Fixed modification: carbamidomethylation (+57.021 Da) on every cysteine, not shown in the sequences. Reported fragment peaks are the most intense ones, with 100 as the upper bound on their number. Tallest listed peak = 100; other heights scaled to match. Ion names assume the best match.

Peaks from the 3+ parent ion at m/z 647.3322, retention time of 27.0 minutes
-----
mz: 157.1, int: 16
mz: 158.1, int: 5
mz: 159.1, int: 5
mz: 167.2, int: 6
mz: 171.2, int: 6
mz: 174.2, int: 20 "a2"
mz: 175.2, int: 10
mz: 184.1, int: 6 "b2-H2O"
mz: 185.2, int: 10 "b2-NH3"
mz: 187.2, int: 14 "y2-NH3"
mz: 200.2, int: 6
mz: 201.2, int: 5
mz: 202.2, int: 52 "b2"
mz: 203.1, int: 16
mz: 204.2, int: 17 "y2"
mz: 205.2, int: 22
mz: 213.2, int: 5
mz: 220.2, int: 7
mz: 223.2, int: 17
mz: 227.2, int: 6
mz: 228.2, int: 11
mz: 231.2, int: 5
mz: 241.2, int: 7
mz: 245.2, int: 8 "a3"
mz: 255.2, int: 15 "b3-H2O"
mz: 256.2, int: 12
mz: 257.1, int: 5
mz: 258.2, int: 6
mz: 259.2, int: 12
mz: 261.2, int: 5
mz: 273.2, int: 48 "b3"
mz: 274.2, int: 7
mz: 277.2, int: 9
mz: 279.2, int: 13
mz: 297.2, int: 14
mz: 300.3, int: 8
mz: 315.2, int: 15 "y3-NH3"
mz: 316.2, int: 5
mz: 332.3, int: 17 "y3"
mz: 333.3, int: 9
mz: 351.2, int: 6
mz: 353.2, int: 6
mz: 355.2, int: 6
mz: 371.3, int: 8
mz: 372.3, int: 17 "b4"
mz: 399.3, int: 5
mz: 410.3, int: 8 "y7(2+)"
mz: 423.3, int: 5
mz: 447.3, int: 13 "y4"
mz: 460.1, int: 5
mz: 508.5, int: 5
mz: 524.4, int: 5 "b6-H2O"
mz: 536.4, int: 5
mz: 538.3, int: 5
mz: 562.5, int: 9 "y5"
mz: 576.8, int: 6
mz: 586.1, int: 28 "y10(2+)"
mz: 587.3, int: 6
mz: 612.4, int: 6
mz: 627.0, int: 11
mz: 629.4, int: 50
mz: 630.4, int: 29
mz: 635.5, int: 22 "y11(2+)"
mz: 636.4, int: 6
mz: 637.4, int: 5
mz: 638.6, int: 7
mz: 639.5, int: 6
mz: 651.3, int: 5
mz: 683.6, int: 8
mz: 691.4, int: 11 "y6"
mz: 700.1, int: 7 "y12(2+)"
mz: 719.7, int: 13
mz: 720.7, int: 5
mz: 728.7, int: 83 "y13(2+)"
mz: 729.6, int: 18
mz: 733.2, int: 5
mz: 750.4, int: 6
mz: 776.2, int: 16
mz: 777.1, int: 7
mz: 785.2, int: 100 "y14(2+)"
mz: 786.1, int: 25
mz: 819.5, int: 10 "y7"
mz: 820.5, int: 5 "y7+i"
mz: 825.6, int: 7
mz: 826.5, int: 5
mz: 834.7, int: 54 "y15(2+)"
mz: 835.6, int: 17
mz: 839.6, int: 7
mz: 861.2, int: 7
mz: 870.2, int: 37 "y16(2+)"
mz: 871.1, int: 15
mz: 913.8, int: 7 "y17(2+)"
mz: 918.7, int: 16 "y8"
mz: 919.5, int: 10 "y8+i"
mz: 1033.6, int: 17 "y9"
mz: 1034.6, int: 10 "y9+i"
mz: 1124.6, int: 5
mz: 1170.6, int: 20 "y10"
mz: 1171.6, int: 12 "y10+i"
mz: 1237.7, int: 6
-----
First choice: NSAVLGEVHDVKEDDKGK
Estimated probability: 99%
PTMs: none; Calculated monoisotopic mass: 1938.9647 Da; Share of listed intensity explained: 54%; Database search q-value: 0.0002; Source protein: Uncharacterized protein (Tb08.10K10.250, Q57YT8); Position in protein: 183-200

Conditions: Sample: Trypanosoma brucei. Conditions of this sample: strain: procyclic form 29-13; material: mitochondrial extract; extract: streptavidin pulldown of biotinylated proteins; genotype: RESC6-TurboID, RESC14 RNAi. Proteins were subjected to digestion with trypsin. Mass spectrometer: Orbitrap Fusion Lumos. Fragmentation method: HCD. Fragments were measured at unit resolution, so match them within 0.5 m/z.